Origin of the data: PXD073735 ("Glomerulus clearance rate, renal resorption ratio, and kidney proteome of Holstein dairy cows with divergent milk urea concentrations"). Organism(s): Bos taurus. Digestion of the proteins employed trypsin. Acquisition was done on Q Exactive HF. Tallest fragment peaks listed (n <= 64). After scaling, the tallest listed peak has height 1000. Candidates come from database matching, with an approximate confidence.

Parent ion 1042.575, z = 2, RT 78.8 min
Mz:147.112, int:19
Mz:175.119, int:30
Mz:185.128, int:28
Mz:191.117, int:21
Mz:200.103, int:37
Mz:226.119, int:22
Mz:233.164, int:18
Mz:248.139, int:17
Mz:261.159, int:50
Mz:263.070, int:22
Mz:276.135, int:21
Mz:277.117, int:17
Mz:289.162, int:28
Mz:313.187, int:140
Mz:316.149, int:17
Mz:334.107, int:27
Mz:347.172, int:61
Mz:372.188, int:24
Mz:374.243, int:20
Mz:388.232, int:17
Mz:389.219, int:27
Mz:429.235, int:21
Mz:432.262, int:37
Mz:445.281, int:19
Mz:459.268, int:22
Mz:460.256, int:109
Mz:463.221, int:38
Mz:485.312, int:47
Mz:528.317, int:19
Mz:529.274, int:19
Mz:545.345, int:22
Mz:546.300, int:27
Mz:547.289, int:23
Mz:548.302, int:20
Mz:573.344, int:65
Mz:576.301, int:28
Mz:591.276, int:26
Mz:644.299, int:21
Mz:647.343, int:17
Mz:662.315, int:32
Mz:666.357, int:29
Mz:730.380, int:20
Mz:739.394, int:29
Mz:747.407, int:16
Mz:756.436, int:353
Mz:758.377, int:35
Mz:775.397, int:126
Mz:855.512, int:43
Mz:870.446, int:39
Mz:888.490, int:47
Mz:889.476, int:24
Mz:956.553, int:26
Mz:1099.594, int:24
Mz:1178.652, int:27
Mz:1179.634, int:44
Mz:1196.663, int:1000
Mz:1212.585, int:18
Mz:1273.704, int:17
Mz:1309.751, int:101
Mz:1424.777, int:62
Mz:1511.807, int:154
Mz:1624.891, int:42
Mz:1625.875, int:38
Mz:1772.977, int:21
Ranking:
1. IAQFLSDIPE(+14.02)TVPLSAVNR: probable
Modified residues: methylation on E10 | Chemical formula: C94H154N24O29 | Theoretical neutral mass: 2083.1314 Da | Bond coverage: 15 of 18 | Protein: Acetyl-CoA acyltransferase 1 (ACAA1, Q3ZC41) | Residues: 103-121 | Organism: Bos taurus | Neutral mass: 2083.135 Da
Peak annotations:
ion	m/z
y1	175.12
y2	289.16
y3	388.23
y4	459.27
y5	546.30
y7	756.44
y8	855.51
y9	956.55
y11	1196.66
y12	1309.75
y13	1424.78
y14	1511.81
y15	1624.89
b2	185.13
b3	313.19
b4	460.26
b5	573.34
b7	775.40
b8	888.49
b15	1625.88
y5-NH3	529.27
y11-H2O	1178.65
y11-NH3	1179.63
y14-H2O++	747.41
b7-NH3	758.38
a4	432.26
a5	545.35
int. AQ	200.10
int. FL-CO	233.16
int. QF-CO	248.14
int. FL	261.16
int. QF	276.14
int. LSD	316.15
int. AQF	347.17
int. SAVN	372.19
int. QFL	389.22
int. LSDI	429.24
int. FLSD	463.22